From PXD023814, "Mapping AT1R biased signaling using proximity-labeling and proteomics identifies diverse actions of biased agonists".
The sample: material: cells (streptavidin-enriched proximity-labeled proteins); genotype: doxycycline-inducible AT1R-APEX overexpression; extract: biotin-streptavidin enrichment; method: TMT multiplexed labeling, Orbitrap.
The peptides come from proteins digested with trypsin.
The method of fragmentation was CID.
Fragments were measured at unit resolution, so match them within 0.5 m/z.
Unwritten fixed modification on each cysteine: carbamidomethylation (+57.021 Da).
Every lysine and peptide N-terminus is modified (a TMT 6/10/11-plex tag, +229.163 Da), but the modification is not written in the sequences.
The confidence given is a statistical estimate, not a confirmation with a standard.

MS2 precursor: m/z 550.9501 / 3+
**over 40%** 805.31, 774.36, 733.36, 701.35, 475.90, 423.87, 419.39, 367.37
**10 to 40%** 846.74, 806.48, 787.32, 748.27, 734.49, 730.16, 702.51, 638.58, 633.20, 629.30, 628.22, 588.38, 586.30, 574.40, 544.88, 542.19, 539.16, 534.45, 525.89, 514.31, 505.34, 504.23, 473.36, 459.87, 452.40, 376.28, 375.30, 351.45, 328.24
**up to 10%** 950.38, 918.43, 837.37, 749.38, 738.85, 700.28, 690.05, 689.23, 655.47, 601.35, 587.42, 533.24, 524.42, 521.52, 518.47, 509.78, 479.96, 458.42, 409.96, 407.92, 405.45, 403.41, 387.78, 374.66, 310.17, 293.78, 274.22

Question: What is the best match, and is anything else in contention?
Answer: PMQFLGDEETVR (prob. 0.99)

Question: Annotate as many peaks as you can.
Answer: 274.22 y_2; 374.66 y_6++; 403.41 y_7++; 423.87 b_5++; 452.40 b_6++; 459.87 y_8++; 504.23 y_4; 509.78 b_7++; 533.24 y_9++; 544.88 precursor-H2O+++; 574.40 b_8++; 586.30 b_3; 587.42 b_3 13C; 588.38 y_10-H2O++; 633.20 y_5; 689.23 b_10++; 733.36 b_4; 734.49 b_4 13C; 738.85 b_11++; 748.27 y_6; 749.38 y_6 13C; 787.32 y_7-H2O; 805.31 y_7; 806.48 y_7 13C; 918.43 y_8

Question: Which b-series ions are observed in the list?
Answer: b3, b4, b5, b6, b7, b8, b10 and b11.

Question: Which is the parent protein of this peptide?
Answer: Phosphoglycerate mutase 2 (PGAM2, P15259), residues 229 to 240; number of other genes with the same peptide: 1.

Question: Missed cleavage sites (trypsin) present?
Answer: Missed sites: 0.